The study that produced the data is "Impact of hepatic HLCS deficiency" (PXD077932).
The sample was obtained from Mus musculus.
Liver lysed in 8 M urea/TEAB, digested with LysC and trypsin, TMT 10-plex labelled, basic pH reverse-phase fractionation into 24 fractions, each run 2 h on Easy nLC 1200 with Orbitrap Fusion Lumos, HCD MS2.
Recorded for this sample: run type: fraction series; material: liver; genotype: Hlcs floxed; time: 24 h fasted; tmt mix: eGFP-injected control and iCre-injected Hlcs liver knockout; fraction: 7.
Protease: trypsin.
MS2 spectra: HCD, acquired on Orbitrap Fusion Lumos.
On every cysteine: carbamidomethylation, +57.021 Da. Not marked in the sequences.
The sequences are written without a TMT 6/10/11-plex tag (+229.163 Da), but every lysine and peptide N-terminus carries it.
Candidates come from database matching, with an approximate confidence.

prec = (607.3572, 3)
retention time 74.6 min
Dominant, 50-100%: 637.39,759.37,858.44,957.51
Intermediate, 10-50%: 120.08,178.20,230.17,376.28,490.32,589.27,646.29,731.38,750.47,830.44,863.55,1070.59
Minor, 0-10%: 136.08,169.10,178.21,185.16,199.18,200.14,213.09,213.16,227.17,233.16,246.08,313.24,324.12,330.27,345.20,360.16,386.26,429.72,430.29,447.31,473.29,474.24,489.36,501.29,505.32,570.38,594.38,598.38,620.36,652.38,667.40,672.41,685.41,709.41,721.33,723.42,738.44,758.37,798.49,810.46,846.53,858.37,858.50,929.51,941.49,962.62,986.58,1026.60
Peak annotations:
| m/z | ion |
|---|---|
| 120.08 | F immonium |
| 185.16 | LV-CO internal |
| 199.18 | LI-CO internal |
| 213.16 | LV internal |
| 227.17 | LI internal |
| 230.17 | cleaved tag |
| 345.20 | b1 |
| 376.28 | y1 |
| 473.29 | y2-NH3 |
| 474.24 | b2 |
| 490.32 | y2 |
| 589.27 | b3 |
| 620.36 | y3-NH3 |
| 637.39 | y3 |
| 646.29 | b4 |
| 731.38 | a5 |
| 738.44 | y11++ |
| 750.47 | y4 |
| 759.37 | b5 |
| 830.44 | a6 |
| 846.53 | y5-NH3 |
| 858.44 | b6 |
| 863.55 | y5 |
| 929.51 | a7 |
| 957.51 | b7 |
| 962.62 | y6 |
| 1070.59 | b8 |
Hits:
- DEDGLVVLIFNK (almost certain)
PTMs: only the fixed ones | Error: +0.0 ppm | Matched intensity: 79% | Bonds covered: 11 of 11 | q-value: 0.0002